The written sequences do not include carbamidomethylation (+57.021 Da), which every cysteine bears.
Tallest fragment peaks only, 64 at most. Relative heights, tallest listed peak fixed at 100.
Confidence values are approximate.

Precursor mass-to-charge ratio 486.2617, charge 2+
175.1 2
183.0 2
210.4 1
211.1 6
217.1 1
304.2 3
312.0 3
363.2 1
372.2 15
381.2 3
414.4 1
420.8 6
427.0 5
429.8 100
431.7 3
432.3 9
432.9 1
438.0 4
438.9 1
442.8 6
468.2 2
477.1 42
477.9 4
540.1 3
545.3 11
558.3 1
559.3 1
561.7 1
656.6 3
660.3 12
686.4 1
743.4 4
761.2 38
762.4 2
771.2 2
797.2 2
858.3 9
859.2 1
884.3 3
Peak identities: y1 175.1, y2 304.2, y3 432.3, y4 545.3, y5 660.3, y6 761.2, y6^2 381.2, y7 858.3, y7^2 429.8, b2 211.1, b3 312.0, b4 427.0, b5 540.1, y6-H2O 743.4, y6-H2O^2 372.2, y7-H2O^2 420.8, a2 183.0, p-H2O^2 477.1, y6 iso1 762.4, y7 iso1 859.2
Proposed peptide: LPTDIQER
Estimated confidence: near certain, 99%
Precursor mass error: +0.5 ppm; Share of listed intensity explained: 87%; Bond coverage: 7 of 7; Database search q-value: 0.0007; Measured neutral mass: 970.509 Da; Order not fixed by the main ion series: none

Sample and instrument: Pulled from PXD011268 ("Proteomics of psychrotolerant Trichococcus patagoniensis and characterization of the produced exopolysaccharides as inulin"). Source species: Trichococcus patagoniensis. Experimental condition: strain: DSM 18806T; material: cells; treatment: growth at 30 °C; extract: French press lysate, in-gel tryptic digest; fraction: gel slice d. Peptides were generated by digestion with trypsin. MS/MS on LTQ Orbitrap, fragmentation by CID. Fragment masses are of low resolution, good to about 0.5 m/z.